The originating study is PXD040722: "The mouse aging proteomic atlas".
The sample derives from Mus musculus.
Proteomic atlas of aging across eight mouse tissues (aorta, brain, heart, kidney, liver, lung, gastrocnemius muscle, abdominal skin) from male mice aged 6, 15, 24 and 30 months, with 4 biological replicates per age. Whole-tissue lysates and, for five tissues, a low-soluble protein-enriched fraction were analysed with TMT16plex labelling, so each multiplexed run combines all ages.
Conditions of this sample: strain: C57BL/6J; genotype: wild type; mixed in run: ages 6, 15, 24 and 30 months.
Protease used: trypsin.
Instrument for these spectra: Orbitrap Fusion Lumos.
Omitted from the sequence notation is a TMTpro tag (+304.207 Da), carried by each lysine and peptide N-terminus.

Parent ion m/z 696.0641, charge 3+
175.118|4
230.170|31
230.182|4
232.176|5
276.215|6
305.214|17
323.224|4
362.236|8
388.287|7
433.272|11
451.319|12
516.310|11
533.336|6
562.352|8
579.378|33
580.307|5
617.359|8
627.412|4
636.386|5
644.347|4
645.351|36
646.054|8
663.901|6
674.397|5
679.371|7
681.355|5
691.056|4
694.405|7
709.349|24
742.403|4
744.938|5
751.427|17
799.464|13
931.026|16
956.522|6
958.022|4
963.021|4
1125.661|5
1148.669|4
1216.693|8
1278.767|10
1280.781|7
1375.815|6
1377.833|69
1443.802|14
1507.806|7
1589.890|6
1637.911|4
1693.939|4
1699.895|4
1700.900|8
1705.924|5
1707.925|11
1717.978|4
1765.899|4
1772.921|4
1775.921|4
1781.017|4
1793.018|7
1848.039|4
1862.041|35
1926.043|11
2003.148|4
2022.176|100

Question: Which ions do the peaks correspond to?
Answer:
tag ion 305.214
b1 362.236
b2 433.272
y1 451.319
b3-CH4SO 516.310
y2-NH3 562.352
y2 579.378
b3 580.307
int PPK 627.412
b4-CH4SO 645.351
a4 681.355
y3 694.405
b4 709.349
b5-CH4SO 742.403
y8-H2O^2 744.938
y4 751.427
int PPKGN(+0.98) 799.464
y6 1280.781
y7 1377.833
b9-CH4SO 1443.802
b9 1507.806
y10-NH3 1707.925

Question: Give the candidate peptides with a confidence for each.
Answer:
* GAM(+15.99)EPPKGN(+0.98)QK, probability 99%

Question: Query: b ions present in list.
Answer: b1, b2, b3, b4 and b9.

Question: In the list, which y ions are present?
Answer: y1, y2, y3, y4, y6 and y7.